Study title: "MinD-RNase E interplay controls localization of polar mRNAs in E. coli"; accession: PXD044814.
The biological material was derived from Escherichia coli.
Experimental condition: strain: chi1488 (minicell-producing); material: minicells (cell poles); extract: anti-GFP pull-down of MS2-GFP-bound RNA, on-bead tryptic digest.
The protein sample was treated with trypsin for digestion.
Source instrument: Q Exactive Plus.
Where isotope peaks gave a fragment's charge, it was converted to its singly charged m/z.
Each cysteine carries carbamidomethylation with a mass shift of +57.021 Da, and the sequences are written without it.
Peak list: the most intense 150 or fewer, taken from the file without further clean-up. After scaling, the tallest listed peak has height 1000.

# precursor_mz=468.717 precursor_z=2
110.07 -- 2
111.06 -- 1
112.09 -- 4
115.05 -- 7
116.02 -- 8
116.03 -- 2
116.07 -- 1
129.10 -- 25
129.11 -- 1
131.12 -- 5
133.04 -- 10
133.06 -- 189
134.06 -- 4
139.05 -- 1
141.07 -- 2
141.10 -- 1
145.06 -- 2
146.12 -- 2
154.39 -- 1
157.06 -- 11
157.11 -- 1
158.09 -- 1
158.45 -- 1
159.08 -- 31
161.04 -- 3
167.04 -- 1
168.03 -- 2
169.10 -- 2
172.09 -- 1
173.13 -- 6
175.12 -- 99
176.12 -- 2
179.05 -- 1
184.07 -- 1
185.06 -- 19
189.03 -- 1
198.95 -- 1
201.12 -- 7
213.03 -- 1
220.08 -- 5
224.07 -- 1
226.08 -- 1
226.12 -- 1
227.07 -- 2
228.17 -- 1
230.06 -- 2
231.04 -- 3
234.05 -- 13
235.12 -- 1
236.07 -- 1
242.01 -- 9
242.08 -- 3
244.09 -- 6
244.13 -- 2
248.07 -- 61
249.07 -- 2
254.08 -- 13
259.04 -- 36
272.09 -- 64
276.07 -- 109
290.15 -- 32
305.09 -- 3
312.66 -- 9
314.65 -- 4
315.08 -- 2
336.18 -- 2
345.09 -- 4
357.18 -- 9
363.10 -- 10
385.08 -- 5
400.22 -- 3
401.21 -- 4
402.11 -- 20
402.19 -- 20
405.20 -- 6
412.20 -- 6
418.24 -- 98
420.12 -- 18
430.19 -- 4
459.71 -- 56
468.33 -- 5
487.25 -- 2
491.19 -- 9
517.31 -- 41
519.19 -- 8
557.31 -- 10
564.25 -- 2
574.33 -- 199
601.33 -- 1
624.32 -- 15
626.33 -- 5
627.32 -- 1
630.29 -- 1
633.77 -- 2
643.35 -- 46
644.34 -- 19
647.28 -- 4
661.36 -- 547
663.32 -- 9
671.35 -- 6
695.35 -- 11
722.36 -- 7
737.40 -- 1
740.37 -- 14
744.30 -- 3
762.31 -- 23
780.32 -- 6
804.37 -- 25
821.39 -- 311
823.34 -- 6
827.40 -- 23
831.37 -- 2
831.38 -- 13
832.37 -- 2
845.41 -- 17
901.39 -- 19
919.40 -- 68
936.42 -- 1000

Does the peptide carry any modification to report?
No modifications to list.

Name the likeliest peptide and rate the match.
{"DCSGVKDR": "high, 90%"}

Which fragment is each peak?
y1: 175.12
y2: 290.15
y3: 418.24
y4: 517.31
y5: 574.33
y6: 661.36
y7: 821.39
b2: 276.07
b3: 363.10
b4: 420.12
b5: 519.19
b6: 647.28
b7: 762.31
y1-H2O: 157.11
y1-NH3: 158.09
y3-NH3: 401.21
y5-NH3: 557.31
y6-H2O: 643.35
y6-NH3: 644.34
y7-NH3: 804.37
y7-H2O^2: 402.19
b3-H2O: 345.09
b4-H2O: 402.11
b7-H2O: 744.30
a2: 248.07
a5: 491.19
parent-H2O^2: 459.71
parent: 936.42
internal-SG: 145.06
internal-VK: 228.17
internal-KD: 244.13
internal-CSG: 305.09
internal-GVKD: 400.22
immonium R-NH3: 112.09
immonium R: 129.11
immonium C(cam): 133.04
y1+i: 176.12
a2+i: 249.07

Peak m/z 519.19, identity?
The ion at m/z 519.19 is b5, corresponding to the first 5 residues (DCSGV), charge 1+.

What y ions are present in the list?
y1, y2, y3, y4, y5, y6 and y7.

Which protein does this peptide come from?
Small ribosomal subunit protein uS12 (rpsL, P0A7S5), residues 103 to 110.

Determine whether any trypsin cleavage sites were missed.
Count: 1. Location: after K6.